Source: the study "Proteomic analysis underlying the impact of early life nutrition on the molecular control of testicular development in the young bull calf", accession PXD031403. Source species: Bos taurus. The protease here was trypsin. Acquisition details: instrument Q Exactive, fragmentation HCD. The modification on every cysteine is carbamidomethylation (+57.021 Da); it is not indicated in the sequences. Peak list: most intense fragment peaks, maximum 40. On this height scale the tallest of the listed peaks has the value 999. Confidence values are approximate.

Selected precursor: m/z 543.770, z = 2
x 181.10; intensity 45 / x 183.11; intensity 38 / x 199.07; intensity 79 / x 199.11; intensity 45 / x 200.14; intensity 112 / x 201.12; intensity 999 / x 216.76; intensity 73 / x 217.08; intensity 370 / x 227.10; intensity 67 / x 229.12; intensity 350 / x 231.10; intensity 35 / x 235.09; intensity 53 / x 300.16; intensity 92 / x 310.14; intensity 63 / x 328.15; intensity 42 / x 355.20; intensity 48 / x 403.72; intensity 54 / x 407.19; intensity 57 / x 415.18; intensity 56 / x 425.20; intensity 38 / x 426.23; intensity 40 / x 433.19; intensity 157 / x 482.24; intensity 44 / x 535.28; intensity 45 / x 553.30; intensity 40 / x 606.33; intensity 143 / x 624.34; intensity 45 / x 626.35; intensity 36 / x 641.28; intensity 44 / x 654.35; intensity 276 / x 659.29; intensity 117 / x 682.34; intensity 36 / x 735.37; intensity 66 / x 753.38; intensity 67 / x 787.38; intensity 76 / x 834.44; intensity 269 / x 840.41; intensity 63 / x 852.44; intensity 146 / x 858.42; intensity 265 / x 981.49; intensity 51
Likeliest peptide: DLAKPEPTES [0.99]
Molecular formula: C46H75N11O19; Calculated monoisotopic mass: 1085.5241 Da; Matched intensity: 84%; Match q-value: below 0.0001; Protein: A-kinase anchoring protein 12 (AKAP12, A0A3Q1MSB2); Protein's organism: Bos taurus
Labelled peaks: 181.10 is PT-H2O internal, 199.11 is PT internal, 200.14 is AK internal, 201.12 is a2, 217.08 is y2-H2O, 227.10 is PE internal, 229.12 is b2, 231.10 is TE internal, 235.09 is y2, 300.16 is b3, 310.14 is EPT-H2O internal, 328.15 is EPT internal, 355.20 is KPE internal, 415.18 is y4-H2O, 425.20 is PEPT internal, 426.23 is AKPE internal, 433.19 is y4, 482.24 is b9-H2O(2+), 626.35 is a6, 641.28 is y6-H2O, 654.35 is b6, 659.29 is y6, 787.38 is y7, 834.44 is b8-H2O, 840.41 is y8-H2O, 852.44 is b8, 858.42 is y8, 981.49 is b9